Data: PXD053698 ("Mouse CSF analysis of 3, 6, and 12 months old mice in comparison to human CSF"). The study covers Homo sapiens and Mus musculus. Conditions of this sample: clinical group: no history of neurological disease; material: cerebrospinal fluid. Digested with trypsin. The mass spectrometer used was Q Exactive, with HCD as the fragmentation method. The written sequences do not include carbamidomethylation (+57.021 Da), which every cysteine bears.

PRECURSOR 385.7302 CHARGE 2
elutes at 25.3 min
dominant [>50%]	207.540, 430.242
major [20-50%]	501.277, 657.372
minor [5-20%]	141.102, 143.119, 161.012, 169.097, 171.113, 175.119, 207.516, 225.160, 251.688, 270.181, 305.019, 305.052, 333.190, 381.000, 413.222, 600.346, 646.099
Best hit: IGVTQPR (0.95)
Mods: none | Formula: C33H59N11O10 | Calculated mass: 769.4446 Da | Precursor mass error: +1.6 ppm | Matched intensity: 39% | Backbone bonds with an ion: 4 of 6 | Measured neutral mass: 769.446 Da | Residues the ladder does not order: T4-P6
Labelled peaks:
  143.119 a2
  171.113 b2
  175.119 y1
  270.181 b3
  501.277 y4
  600.346 y5
  657.372 y6